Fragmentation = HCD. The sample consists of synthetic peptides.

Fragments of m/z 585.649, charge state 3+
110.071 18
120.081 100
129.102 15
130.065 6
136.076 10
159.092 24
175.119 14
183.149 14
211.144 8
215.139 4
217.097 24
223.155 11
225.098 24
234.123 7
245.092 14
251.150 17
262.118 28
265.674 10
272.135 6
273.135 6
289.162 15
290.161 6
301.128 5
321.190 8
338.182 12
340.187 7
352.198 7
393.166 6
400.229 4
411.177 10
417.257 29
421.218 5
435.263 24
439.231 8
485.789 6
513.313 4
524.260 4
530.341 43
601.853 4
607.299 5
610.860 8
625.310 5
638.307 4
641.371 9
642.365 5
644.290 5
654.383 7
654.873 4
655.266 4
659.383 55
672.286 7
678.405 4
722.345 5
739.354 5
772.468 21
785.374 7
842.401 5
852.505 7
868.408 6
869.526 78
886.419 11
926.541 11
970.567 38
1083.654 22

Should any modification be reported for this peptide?
No, none.

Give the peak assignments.
* 175.119 = y(1)
* 289.162 = y(2)
* 417.257 = y(3)
* 530.341 = y(4)
* 265.674 = y(4)(2+)
* 659.383 = y(5)
* 772.468 = y(6)
* 869.526 = y(7)
* 435.263 = y(7)(2+)
* 970.567 = y(8)
* 485.789 = y(8)(2+)
* 1083.654 = y(9)
* 610.860 = y(10)(2+)
* 262.118 = b(2)
* 672.286 = b(5)
* 785.374 = b(6)
* 886.419 = b(7)
* 272.135 = y(2)-NH3
* 400.229 = y(3)-NH3
* 513.313 = y(4)-NH3
* 641.371 = y(5)-H2O
* 321.190 = y(5)-H2O(2+)
* 601.853 = y(10)-H2O(2+)
* 245.092 = b(2)-NH3
* 655.266 = b(5)-NH3
* 868.408 = b(7)-H2O
* 234.123 = a(2)
* 644.290 = a(5)
* 183.149 = internal PL-CO
* 211.144 = internal PL
* 215.139 = internal LT
* 223.155 = internal HL-CO
* 225.098 = internal SH
* 251.150 = internal HL
* 273.135 = internal NW-CO
* 301.128 = internal NW
* 338.182 = internal SHL
* 340.187 = internal PLE
* 352.198 = internal HLT
* 393.166 = internal WSH-H2O
* 411.177 = internal WSH
* 439.231 = internal SHLT
* 524.260 = internal WSHL
* 110.071 = immonium H
* 120.081 = immonium F
* 159.092 = immonium W

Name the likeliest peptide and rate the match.
FNWSHLTPLELKNR
Certainty: 99%

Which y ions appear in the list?
y1, y2, y3, y4, y5, y6, y7, y8, y9 and y10.

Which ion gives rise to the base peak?
You are looking at immonium F at m/z 120.081, which corresponds to the immonium ion of phenylalanine.